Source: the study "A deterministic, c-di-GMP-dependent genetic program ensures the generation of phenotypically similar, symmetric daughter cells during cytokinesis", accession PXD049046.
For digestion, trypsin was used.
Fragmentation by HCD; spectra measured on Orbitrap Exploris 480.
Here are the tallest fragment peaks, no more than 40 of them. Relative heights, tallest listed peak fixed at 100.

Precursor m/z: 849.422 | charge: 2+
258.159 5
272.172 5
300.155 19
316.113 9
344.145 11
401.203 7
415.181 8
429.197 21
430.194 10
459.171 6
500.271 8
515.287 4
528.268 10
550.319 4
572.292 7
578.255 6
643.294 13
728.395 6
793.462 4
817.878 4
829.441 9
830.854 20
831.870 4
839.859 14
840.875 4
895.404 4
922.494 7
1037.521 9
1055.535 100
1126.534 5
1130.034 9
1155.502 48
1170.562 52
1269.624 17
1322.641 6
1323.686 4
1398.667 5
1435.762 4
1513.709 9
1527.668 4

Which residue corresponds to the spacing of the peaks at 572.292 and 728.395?
It works out to 156.103, which fits arginine (R) (residue mass 156.101).

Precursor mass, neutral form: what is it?
1696.829 Da, obtained as 2 × (m/z − 1.00728).

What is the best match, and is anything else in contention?
LADEVDPETRPVLED, 90%

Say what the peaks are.
y9 at 1055.535, y10 at 1170.562, b4 at 429.197, b3 at 300.155, y11 at 1269.624, b6 at 643.294, DEV internal at 344.145, b5 at 528.268, y7 at 829.441, ADE internal at 316.113, y13 at 1513.709, y9-18 at 1037.521, ADEV internal at 415.181, a5 at 500.271, y5 at 572.292, a4 at 401.203, DEVD internal at 459.171, y6 at 728.395, b10 at 1126.534, y12 at 1398.667

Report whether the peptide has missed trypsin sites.
None were missed.

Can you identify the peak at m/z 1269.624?
The peak at m/z 1269.624 is assigned to y11, which represents the last 11 residues (VDPETRPVLED), charge 1+.